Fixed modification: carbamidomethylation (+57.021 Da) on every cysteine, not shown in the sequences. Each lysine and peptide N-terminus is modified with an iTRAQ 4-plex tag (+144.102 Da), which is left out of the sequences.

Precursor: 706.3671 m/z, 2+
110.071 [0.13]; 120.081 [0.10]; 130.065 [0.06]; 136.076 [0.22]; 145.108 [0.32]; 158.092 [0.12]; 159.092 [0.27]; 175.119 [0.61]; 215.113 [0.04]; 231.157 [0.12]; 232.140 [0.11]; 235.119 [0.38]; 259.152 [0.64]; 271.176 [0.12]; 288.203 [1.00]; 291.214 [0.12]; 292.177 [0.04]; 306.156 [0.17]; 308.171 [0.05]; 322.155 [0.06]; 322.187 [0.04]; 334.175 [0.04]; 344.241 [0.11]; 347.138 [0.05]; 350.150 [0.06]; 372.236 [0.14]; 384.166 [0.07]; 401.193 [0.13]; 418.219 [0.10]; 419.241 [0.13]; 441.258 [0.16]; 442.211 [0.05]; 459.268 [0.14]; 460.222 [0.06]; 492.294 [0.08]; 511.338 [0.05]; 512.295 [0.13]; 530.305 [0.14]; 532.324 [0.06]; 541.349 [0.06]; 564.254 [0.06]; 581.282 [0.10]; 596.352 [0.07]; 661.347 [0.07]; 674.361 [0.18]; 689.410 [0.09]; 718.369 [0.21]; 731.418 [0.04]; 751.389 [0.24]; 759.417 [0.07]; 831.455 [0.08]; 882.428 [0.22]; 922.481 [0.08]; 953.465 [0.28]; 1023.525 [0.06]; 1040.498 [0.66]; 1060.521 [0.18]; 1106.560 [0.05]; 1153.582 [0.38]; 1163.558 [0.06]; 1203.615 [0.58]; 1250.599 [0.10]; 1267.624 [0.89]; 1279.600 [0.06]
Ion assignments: 1040.498 -> y9, 259.152 -> b1, 175.119 -> y1, 1153.582 -> y10, 145.108 -> whole tag, 953.465 -> y8, 159.092 -> immonium W, 751.389 -> y6, 882.428 -> y7, 136.076 -> immonium Y, 718.369 -> b6, 441.258 -> b3-H2O, 372.236 -> b2, 530.305 -> b4, 459.268 -> b3, 512.295 -> b4-H2O, 401.193 -> y3-NH3, 231.157 -> a1, 158.092 -> y1-NH3, 232.140 -> y2, 344.241 -> a2, 418.219 -> y3, 581.282 -> y4, 831.455 -> b7, 661.347 -> b5, 350.150 -> YW internal, 564.254 -> y4-NH3, 322.155 -> YW-CO internal, 1163.558 -> b9-NH3, 347.138 -> SAMG internal, 334.175 -> GLY internal, 215.113 -> y2-NH3
Likeliest peptide: NISAMGLYWGR
Match confidence: 0.99
Next best: none close
PTMs: only the fixed ones | Formula: C61[13C]3H98N17[15N]O16S | Theoretical neutral mass: 1410.7200 Da | Error: -0.2 ppm | Intensity explained: 54% | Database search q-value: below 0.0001 | Protein: Quinone oxidoreductase-like protein 2 (Cryzl2, Q3UNZ8) | Location: 281-291 | Taxon: Mus musculus | Measured neutral mass: 1410.720 Da

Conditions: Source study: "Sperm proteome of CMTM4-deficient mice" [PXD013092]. Sample source (organism): Mus musculus. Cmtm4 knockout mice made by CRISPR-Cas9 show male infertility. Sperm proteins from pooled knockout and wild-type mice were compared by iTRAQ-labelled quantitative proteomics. Experimental condition: material: sperm; itraq mix: Cmtm4 knockout and wild type. Proteins were proteolysed with trypsin. Spectra from Q Exactive.